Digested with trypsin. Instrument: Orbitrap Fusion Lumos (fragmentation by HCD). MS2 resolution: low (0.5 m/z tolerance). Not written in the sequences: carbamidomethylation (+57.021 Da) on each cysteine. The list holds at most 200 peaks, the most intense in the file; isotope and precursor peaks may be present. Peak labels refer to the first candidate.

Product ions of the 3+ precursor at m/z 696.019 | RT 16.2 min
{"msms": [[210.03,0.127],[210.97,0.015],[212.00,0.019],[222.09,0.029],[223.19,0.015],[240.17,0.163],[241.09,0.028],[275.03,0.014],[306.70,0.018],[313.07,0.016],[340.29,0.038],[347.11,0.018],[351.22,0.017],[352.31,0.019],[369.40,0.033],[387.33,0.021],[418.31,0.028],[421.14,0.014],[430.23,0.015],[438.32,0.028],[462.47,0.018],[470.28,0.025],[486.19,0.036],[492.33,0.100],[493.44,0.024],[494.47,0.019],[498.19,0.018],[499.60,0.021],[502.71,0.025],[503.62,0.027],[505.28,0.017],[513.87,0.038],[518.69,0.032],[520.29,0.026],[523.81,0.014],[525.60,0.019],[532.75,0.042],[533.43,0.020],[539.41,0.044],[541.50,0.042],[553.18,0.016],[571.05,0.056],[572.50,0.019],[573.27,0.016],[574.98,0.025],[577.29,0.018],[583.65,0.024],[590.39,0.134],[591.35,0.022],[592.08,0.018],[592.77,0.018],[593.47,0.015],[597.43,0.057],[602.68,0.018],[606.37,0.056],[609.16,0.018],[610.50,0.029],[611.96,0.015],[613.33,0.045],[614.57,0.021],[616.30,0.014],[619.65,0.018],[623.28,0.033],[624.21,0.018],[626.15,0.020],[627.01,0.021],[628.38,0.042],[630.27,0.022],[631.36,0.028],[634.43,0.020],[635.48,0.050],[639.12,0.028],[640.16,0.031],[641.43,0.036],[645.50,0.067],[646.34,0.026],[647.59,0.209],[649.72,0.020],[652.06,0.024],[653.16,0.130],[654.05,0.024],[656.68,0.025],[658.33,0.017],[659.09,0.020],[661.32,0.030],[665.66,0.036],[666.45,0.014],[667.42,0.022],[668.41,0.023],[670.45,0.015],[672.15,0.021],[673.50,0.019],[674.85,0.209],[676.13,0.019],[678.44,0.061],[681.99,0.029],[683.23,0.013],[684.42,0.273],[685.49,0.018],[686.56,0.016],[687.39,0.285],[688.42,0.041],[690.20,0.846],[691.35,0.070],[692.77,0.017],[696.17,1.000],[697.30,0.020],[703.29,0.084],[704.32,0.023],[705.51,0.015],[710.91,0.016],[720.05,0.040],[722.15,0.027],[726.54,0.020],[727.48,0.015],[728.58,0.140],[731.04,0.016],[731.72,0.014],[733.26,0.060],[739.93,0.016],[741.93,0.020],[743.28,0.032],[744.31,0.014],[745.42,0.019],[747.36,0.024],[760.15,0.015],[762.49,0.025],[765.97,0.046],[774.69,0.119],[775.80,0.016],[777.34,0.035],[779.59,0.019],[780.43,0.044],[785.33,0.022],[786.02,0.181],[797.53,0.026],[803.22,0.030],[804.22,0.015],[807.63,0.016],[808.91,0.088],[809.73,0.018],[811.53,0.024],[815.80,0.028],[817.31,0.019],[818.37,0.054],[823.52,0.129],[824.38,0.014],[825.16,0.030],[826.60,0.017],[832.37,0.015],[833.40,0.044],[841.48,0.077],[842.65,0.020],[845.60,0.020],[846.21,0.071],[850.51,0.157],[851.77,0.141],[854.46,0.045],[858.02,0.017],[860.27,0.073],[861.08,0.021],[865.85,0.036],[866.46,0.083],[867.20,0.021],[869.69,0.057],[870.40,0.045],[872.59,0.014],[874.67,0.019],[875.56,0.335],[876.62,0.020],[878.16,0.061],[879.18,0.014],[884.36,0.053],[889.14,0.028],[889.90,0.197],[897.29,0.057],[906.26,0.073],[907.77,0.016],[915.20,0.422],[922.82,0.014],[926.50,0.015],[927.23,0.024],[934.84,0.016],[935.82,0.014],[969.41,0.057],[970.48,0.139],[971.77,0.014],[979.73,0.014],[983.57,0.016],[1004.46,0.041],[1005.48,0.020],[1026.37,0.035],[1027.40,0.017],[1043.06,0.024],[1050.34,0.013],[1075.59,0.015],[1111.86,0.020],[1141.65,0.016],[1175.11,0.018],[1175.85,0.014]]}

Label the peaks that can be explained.
y(5) (590.39), y(6) +I (703.29), y(7) +A (774.69), y(8) +T (875.56), y(13)^2+ (728.58), y(14)^2+ +D (786.02), y(15)^2+ +E (850.51), y(16)^2+ +E (915.20), y(17)^3+ +K (653.16), b(5) (631.36), y(15)-18^2+ (841.48), y(16)-18^2+ (906.26), b(2)-18 (240.17), precursor-18^3+ (690.20), y(5) M+1 (591.35), y(6) M+1 (704.32), y(7) M+1 (775.80), y(8) M+1 (876.62)

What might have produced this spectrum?
EKEEDSLNHETAISSLRK
How sure: confident

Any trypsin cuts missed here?
missed=2; after K2 and R17.

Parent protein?
Myosin-3 (myo-3, P12844), residues 1190 to 1207.

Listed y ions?
y5, y6, y7, y8, y13, y14, y15, y16 and y17.

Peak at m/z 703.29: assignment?
That peak, m/z 703.29, is y(6): the last 6 residues (ISSLRK), charge 1+.